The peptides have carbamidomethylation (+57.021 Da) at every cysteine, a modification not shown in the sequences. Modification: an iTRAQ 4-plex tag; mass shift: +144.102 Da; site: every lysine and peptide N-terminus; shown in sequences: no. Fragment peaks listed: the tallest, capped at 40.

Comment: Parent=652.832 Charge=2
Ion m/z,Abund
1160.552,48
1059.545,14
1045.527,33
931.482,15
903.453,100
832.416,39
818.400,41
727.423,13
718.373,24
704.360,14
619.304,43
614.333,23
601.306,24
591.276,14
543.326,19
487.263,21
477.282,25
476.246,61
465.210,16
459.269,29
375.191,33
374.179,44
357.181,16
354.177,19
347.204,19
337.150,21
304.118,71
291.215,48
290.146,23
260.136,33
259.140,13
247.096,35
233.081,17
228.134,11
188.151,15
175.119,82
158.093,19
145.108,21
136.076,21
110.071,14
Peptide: DNINIDEATR, probability 0.99
Explained intensity: 41%
Backbone bonds with an ion: 8 of 9
From protein: Ras-related protein Rab-32 (Rab32, Q9CZE3)
Residues: 175-184
Residues the ladder does not order: A8-T9
Identified fragments:
145.108	whole tag
158.093	y1-NH3
175.119	y1
259.140	y2-NH3
260.136	b1
347.204	y3
374.179	b2
459.269	a3
476.246	y4
487.263	b3
591.276	y5
601.306	b4
704.360	y6
818.400	y7
931.482	y8
1045.527	y9

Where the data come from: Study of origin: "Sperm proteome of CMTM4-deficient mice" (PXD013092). The sample was prepared from Mus musculus. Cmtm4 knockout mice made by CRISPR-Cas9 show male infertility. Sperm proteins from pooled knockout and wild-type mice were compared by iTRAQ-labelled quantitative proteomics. Cleavage enzyme: trypsin. Measured on Q Exactive.